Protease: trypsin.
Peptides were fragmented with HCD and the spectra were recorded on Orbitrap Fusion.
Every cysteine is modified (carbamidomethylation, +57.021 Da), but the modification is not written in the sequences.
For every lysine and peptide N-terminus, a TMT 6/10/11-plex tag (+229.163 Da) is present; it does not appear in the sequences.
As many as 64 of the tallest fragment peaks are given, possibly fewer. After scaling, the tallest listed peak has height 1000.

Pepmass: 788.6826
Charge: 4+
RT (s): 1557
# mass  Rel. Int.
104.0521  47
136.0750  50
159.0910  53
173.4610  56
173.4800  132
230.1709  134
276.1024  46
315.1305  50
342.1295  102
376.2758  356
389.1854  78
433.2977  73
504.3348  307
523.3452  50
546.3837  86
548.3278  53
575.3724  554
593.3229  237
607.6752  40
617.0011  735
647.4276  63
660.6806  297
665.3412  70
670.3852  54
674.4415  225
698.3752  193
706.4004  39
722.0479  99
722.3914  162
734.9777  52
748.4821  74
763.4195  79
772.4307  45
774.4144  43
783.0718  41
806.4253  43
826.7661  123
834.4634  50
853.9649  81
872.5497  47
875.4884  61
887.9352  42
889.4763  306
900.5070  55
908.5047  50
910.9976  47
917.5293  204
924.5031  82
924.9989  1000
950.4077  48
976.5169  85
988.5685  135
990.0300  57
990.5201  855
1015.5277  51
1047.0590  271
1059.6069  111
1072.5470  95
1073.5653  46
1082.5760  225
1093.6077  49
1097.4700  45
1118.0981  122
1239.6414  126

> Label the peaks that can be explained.
y1 376.2758 | y2 504.3348 | y3 575.3724 | y4 674.4415 | y6 917.5293 | y7 988.5685 | y8 1059.6069 | b10++ 772.4307 | b11++ 853.9649 | b12++ 889.4763 | b12+++ 593.3229 | b13++ 924.9989 | b13+++ 617.0011 | b14++ 990.5201 | b14+++ 660.6806 | b15++ 1047.0590 | b15+++ 698.3752 | b16++ 1082.5760 | b16+++ 722.0479 | b17++ 1118.0981 | b19++ 1239.6414 | b19+++ 826.7661 | y6-NH3 900.5070 | b10-H2O++ 763.4195 | b16-H2O++ 1073.5653 | internal AQD 315.1305 | immonium M 104.0521 | immonium Y 136.0750 | whole tag 230.1709

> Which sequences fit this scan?
VKADRDESSPYAAMLAAQDVAQK 99%

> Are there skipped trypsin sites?
2 skipped, after K2 and R5.

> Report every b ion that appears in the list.
b10, b11, b12, b13, b14, b15, b16, b17 and b19.

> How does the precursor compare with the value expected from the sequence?
Expected m/z 788.6811; deviation +1.9 ppm.